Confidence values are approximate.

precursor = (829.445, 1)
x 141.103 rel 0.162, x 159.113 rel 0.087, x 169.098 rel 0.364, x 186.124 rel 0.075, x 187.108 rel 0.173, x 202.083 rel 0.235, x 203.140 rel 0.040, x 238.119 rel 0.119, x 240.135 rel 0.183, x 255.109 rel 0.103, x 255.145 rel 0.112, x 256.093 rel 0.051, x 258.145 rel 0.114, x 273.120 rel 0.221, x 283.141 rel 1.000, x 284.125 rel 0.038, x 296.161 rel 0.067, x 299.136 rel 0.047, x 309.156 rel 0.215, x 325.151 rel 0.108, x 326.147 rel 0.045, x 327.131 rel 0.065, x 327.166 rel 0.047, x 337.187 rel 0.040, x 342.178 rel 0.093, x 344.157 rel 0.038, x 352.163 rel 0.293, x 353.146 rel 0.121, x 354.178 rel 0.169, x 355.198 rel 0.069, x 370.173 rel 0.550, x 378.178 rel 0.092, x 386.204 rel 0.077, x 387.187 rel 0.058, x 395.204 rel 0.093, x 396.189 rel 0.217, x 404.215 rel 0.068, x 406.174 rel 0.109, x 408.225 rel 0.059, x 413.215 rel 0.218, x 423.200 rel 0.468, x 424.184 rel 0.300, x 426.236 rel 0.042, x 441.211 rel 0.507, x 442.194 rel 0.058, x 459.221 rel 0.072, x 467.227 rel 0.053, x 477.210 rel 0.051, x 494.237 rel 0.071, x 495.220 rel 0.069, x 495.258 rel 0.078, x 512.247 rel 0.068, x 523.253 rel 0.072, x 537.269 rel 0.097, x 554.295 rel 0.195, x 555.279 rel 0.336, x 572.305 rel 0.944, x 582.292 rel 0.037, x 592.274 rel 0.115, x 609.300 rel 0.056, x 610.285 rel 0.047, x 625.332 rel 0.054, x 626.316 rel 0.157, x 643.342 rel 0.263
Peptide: SVAPANSAL (90%); else VSAPALQGS (5%)
Modified residues: none | Elemental formula: C35H60N10O13 | Monoisotopic mass: 828.4341 Da | Matched intensity: 56% | Backbone bonds with an ion: 5 of 8 | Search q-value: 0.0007 | Protein match: PDZ and LIM domain protein 5 (PDLIM5, Q96HC4) | Position in protein: 385-393 | Observed mass: 828.438 Da
Fragment annotation for the leading candidate:
x 141.103 rel 0.162 ann ?, x 159.113 rel 0.087 ann a2, x 169.098 rel 0.364 ann ?, x 186.124 rel 0.075 ann ?, x 187.108 rel 0.173 ann b2, x 202.083 rel 0.235 ann ?, x 203.140 rel 0.040 ann y2, x 238.119 rel 0.119 ann ?, x 240.135 rel 0.183 ann internal APA, x 255.109 rel 0.103 ann internal ANS-H2O, x 255.145 rel 0.112 ann ?, x 256.093 rel 0.051 ann ?, x 258.145 rel 0.114 ann b3, x 273.120 rel 0.221 ann internal ANS, x 283.141 rel 1.000 ann internal PAN, x 284.125 rel 0.038 ann ?, x 296.161 rel 0.067 ann ?, x 299.136 rel 0.047 ann ?, x 309.156 rel 0.215 ann ?, x 325.151 rel 0.108 ann ?, x 326.147 rel 0.045 ann ?, x 327.131 rel 0.065 ann ?, x 327.166 rel 0.047 ann ?, x 337.187 rel 0.040 ann b4-H2O, x 342.178 rel 0.093 ann ?, x 344.157 rel 0.038 ann internal ANSA, x 352.163 rel 0.293 ann ?, x 353.146 rel 0.121 ann ?, x 354.178 rel 0.169 ann internal APAN, x 355.198 rel 0.069 ann b4, x 370.173 rel 0.550 ann internal PANS, x 378.178 rel 0.092 ann ?, x 386.204 rel 0.077 ann y4-H2O, x 387.187 rel 0.058 ann y4-NH3, x 395.204 rel 0.093 ann ?, x 396.189 rel 0.217 ann ?, x 404.215 rel 0.068 ann y4, x 406.174 rel 0.109 ann ?, x 408.225 rel 0.059 ann b5-H2O, x 413.215 rel 0.218 ann ?, x 423.200 rel 0.468 ann ?, x 424.184 rel 0.300 ann ?, x 426.236 rel 0.042 ann b5, x 441.211 rel 0.507 ann internal PANSA, x 442.194 rel 0.058 ann ?, x 459.221 rel 0.072 ann ?, x 467.227 rel 0.053 ann ?, x 477.210 rel 0.051 ann ?, x 494.237 rel 0.071 ann ?, x 495.220 rel 0.069 ann ?, x 495.258 rel 0.078 ann ?, x 512.247 rel 0.068 ann ?, x 523.253 rel 0.072 ann b6-NH3, x 537.269 rel 0.097 ann ?, x 554.295 rel 0.195 ann y6-H2O, x 555.279 rel 0.336 ann y6-NH3, x 572.305 rel 0.944 ann y6, x 582.292 rel 0.037 ann ?, x 592.274 rel 0.115 ann ?, x 609.300 rel 0.056 ann b7-H2O, x 610.285 rel 0.047 ann b7-NH3, x 625.332 rel 0.054 ann y7-H2O, x 626.316 rel 0.157 ann y7-NH3, x 643.342 rel 0.263 ann y7

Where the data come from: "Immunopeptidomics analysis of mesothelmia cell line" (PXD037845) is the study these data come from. This one is from Homo sapiens. The spectra come from peptides that were not subjected to protease digestion. Note that the instrument was Orbitrap Fusion.